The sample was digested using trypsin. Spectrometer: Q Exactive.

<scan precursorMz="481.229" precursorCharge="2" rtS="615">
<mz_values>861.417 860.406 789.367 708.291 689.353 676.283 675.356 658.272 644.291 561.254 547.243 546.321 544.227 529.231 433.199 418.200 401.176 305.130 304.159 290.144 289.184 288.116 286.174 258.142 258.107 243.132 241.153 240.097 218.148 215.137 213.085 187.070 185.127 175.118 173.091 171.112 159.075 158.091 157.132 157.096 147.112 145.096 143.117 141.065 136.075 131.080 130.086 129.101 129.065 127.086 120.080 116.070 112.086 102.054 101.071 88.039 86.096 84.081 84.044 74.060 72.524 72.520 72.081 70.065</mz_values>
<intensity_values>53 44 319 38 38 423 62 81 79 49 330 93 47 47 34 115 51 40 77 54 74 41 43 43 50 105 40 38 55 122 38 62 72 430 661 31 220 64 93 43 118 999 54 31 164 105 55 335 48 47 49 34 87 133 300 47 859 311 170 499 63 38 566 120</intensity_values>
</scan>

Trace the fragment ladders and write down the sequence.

Precursor m/z = 481.229, charge = 2+, neutral mass = 960.443 Da.

The y ions, taken from the C-terminus, build up from water plus a proton (19.018):
y1 175.118: +156.100 = R
y2 290.144: +115.026 = D
y3 418.200: +128.056 = Q
y4 547.243: +129.043 = E
y5 676.283: +129.040 = E
y6 789.367: +113.084 = L/I
y7 860.406: +71.039 = A
Remainder from the last y ion to MH+: 101.04 = T

The b ladder begins at 1.007 (a proton) and is read from the N-terminus:
b2 173.091: +172.084 = a mass that would fit A + T
b3 286.174: +113.083 = L/I

The peptide TALEEQDR is the match, with a theoretical mass of 960.451 Da. These steps cannot tell L from I.

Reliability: 99%
Marked peaks: a(1) at 74.060; immonium E-H2O at 84.044; immonium L/I at 86.096; immonium D at 88.039; immonium Q at 101.071; immonium E at 102.054; immonium R-NH3 at 112.086; a(2) at 145.096; internal AL-CO at 157.132; y(1)-NH3 at 158.091; b(2) at 173.091; y(1) at 175.118; internal AL at 185.127; internal LE-CO at 215.137; internal EQ-H2O at 240.097; internal LE at 243.132; internal EQ at 258.107; b(3) at 286.174; y(2) at 290.144; y(3)-NH3 at 401.176; y(3) at 418.200; y(4)-H2O at 529.231; y(4) at 547.243; y(5)-H2O at 658.272; y(5) at 676.283; y(6) at 789.367; y(7) at 860.406